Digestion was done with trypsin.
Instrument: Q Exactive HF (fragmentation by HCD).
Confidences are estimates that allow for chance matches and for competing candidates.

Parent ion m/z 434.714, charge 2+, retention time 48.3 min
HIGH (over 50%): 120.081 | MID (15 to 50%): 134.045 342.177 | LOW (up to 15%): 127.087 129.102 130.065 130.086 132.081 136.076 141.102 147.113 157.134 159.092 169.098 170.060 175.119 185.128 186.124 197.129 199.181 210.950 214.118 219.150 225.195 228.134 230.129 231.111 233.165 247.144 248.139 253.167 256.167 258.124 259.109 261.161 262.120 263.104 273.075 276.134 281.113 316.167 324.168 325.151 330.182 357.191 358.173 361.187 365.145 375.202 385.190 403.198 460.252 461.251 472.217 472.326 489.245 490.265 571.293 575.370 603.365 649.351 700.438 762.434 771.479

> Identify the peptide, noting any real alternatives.
NVQFVFD
Probability correct: 0.95
Next best: none

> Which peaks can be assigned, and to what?
imm(F) 120.081, y1 134.045, a2 186.124, b2 214.118, internal FV-28 219.150, internal VQ 228.134, internal FV 247.144, internal QF-28 248.139, y2-18 263.104, internal QF 276.134, y2 281.113, b3-18 324.168, b3-17 325.151, b3 342.177, internal VQF 375.202, a4 461.251, b4-17 472.217, b4 489.245, b5-17 571.293